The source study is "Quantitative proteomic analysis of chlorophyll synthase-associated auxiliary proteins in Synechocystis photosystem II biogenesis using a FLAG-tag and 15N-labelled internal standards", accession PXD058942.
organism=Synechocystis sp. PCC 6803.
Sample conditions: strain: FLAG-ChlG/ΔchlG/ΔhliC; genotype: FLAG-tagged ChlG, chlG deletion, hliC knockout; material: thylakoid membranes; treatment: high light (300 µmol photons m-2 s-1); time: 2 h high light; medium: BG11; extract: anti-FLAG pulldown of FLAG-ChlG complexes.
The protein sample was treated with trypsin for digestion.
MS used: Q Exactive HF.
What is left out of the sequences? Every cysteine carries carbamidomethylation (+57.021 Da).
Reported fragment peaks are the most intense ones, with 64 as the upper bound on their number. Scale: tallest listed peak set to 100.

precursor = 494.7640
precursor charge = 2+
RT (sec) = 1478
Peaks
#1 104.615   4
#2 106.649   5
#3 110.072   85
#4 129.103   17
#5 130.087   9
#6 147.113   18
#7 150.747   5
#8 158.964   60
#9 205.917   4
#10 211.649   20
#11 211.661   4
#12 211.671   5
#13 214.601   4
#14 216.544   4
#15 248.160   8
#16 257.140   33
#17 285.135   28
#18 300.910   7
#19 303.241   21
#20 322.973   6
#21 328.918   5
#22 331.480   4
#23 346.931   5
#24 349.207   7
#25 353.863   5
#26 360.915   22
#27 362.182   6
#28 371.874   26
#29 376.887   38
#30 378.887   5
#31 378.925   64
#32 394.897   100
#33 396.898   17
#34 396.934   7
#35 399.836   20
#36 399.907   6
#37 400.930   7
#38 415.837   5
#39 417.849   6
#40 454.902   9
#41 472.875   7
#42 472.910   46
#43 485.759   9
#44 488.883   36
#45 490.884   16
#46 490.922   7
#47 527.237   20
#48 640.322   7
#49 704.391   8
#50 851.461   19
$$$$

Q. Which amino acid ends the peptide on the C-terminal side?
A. Lysine, written K.

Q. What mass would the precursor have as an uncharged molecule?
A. The neutral mass is 987.513 Da, from (m/z − 1.00728) × 2.

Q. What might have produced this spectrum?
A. HFQNLTTK
How sure: 0.99

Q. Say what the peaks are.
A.
| m/z | ion |
|---|---|
| 110.072 | imm(H) |
| 129.103 | y1-H2O |
| 130.087 | y1-NH3 |
| 147.113 | y1 |
| 248.160 | y2 |
| 257.140 | a2 |
| 285.135 | b2 |
| 349.207 | y3 |
| 362.182 | b6-H2O²⁺ |
| 485.759 | precursor-H2O²⁺ |
| 527.237 | b4 |
| 640.322 | b5 |
| 704.391 | y6 |
| 851.461 | y7 |